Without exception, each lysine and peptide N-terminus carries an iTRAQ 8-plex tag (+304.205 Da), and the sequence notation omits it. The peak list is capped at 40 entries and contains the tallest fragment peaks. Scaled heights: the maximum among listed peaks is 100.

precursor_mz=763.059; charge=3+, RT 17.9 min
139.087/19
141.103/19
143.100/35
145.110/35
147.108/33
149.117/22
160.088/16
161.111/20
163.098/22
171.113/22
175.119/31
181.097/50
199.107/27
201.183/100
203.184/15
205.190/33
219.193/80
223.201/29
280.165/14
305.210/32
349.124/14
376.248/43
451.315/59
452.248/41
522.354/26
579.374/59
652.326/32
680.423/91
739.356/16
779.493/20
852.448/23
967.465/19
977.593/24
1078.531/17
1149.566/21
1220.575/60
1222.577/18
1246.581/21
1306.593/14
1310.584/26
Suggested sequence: M(ox)AESLDNNDPTVTGAK
Assignment confidence: 99%
Runners-up: n/a
Modifications: oxidation on M1; Chemical formula: C81[13C]14H159N25[15N]2O35S; Calculated mass: 2286.1623 Da; Bond coverage: 11 of 15; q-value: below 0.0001; From protein: Ras-related protein Rab-3 (A0A3Q1I4K9); Residues: 186-201; Residues whose order the peaks leave open: A2-E3, N7-D9, P10-T11
Assignments:
- y1, 451.315
- y2, 522.354
- y3, 579.374
- y4, 680.423
- y5, 779.493
- y7, 977.593
- b1, 452.248
- b3, 652.326
- b4, 739.356
- b5, 852.448
- b6, 967.465
- b9, 1310.584
- b9-CH4SO, 1246.581
- tag ion, 305.210

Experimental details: Organism of origin: Acanthochromis polyacanthus. Recorded for this sample: material: whole brain; time: juvenile, 5 weeks old; extract: protein, tryptic peptides, SCX fractionated; mixed channels: control and elevated CO2 (short-term, long-term, inter-generational) for sensitive and tolerant parental phenotypes. The peptides come from proteins digested with trypsin. Instrument | Q Exactive HF.